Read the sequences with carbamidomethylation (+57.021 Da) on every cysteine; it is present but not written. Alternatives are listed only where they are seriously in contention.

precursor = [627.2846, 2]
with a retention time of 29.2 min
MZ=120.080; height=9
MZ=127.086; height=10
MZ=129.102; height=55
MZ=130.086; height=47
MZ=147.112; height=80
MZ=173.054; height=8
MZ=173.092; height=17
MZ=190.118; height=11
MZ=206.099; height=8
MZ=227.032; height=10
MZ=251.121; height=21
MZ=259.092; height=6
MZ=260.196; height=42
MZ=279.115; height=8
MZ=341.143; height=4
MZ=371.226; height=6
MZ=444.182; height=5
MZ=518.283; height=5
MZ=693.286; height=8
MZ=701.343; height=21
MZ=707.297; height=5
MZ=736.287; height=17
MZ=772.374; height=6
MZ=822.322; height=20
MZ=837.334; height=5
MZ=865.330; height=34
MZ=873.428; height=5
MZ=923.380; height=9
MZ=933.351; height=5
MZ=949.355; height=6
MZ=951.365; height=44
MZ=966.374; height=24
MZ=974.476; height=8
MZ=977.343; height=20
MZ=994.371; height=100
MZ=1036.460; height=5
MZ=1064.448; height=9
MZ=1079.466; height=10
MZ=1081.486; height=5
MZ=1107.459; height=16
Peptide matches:
1. [Carbamyl]-EDRYEEEIK (0.80)
Neutral mass: 1252.555 Da
Peak assignments:
y1-H2O	129.102
y1-NH3	130.086
y1	147.112
b1	173.054
int. EE	259.092
y2	260.196
y3-H2O	371.226
b3	444.182
y4	518.283
b5	736.287
a6	837.334
b6	865.330
a7	966.374
b7-NH3	977.343
b7	994.371
a8	1079.466
b8	1107.459

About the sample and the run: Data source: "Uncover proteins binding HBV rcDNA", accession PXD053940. The origin of the sample is Homo sapiens. Conditions of this sample: strain: HepG2-NTCP-K7; material: cell extract; time: 5 min; extract: streptavidin bead pull-down, urea elution. Protein cleavage by trypsin. Fragmentation was carried out by HCD, with Orbitrap Exploris 480 as the instrument.